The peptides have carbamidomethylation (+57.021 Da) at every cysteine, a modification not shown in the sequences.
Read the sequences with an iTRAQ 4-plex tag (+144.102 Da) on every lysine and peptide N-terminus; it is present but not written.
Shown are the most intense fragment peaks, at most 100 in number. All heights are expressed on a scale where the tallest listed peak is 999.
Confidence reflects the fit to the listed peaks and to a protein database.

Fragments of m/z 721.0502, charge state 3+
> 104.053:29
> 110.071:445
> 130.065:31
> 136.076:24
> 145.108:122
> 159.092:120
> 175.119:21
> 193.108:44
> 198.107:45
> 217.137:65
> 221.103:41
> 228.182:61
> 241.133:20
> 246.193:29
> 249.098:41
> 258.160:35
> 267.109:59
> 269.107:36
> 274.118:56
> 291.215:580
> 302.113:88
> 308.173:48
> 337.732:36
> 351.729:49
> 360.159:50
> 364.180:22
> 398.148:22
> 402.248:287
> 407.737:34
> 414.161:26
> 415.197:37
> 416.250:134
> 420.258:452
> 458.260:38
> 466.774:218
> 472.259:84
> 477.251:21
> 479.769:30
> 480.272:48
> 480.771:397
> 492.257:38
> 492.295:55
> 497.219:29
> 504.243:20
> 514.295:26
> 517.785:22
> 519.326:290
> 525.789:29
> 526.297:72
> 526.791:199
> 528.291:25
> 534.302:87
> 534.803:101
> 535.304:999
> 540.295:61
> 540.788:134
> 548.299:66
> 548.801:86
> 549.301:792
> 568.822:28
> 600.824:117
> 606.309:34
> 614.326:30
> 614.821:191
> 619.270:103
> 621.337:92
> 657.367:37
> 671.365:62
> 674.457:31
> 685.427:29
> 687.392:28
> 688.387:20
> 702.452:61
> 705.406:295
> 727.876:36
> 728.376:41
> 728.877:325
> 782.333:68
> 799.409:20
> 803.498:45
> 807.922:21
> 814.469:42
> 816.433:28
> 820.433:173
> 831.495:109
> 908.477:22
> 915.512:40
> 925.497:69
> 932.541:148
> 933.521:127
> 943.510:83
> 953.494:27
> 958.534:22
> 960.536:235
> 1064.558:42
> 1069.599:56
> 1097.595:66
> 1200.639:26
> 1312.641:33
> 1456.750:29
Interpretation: RKEEEHMIDWVEK
Reliability: almost certain
Mods: only the fixed ones
Elemental formula: C87[13C]9H153N24[15N]3O27S
Monoisotopic mass: 2160.1363 Da
Share of listed intensity explained: 66%
Source protein: ATP synthase peripheral stalk subunit b, mitochondrial (Atp5pb, Q9CQQ7)
Location: 209-221
Neutral mass: 2160.129 Da
Order not shown by the fragments: R1-E3
Fragment matches: imm M 104.053; imm H 110.071; intact tag 145.108; imm W 159.092; int EH-18 249.098; int EH 267.109; int HM 269.107; int DW-28 274.118; y1 291.215; int DW 302.113; b3^2+ 351.729; int MID 360.159; int EHM 398.148; y2-18 402.248; b4-17^2+ 407.737; int IDW 415.197; b4^2+ 416.250; y2 420.258; y6-18^2+ 458.260; b5-17^2+ 472.259; b5^2+ 480.771; int HMID 497.219; y3 519.326; b6-18^2+ 540.295; b6-17^2+ 540.788; b6^2+ 549.301; b7-17^2+ 606.309; b7^2+ 614.821; b8^2+ 671.365; a3 674.457; b3-17 685.427; y4-18 687.392; b3 702.452; y4 705.406; b9^2+ 728.877; a4 803.498; b4-17 814.469; y5 820.433; b4 831.495; y6-18 915.512; a5 932.541; y6 933.521; b5-17 943.510; b5 960.536; y7 1064.558; a6 1069.599; b6 1097.595; y9-18 1312.641; b9 1456.750

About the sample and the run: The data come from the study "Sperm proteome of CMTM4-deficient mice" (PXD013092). Derived from Mus musculus. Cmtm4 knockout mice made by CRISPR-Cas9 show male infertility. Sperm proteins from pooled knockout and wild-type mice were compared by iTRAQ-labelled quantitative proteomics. Recorded for this sample: material: sperm; itraq mix: Cmtm4 knockout and wild type. Digestion was done with trypsin. Measured on Q Exactive.